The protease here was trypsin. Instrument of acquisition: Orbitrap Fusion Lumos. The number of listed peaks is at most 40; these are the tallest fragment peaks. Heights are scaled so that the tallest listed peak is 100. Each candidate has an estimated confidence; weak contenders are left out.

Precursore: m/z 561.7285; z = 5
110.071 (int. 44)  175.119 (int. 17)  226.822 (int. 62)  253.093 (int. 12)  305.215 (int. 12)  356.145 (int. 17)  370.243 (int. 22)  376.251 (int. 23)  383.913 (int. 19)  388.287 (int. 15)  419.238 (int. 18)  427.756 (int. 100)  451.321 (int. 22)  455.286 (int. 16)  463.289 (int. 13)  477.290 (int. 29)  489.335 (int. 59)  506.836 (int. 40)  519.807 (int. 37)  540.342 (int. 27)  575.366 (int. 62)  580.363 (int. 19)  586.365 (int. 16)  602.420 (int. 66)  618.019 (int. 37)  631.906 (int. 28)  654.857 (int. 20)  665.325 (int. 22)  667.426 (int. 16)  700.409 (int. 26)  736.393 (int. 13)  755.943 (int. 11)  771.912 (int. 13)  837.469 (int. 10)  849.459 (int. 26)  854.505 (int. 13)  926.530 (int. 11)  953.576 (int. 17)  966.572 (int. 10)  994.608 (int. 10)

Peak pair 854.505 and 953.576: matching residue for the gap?
gap=99.071; residue=valine (V); residue mass=99.068

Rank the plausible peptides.
(tmtpro)-ALIHDVPEEYAIHK(tmtpro)EK(tmtpro)
Match confidence: 0.99

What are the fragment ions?
b5²⁺ 427.756
b3 602.420
y4²⁺ 575.366
b2 489.335
immonium H 110.071
y3²⁺ 506.836
y10³⁺ 618.019
b6²⁺ 477.290
y5²⁺ 631.906
b1 376.251
y1 451.321
b4²⁺ 370.243
b9²⁺ 654.857
y4³⁺ 383.913
y2 580.363
b6 953.576
internal PEE 356.145
y6²⁺ 667.426
b10²⁺ 736.393
b5 854.505
b11²⁺ 771.912
intact tag 305.215
internal HD 253.093
y10²⁺ 926.530
Looks chimeric with: (tmtpro)-MNDIAHNLAQVR, 3+, precursor 562.64. Ions: y1 175.119, y5 586.365, b3 665.325, y6 700.409, y7 837.469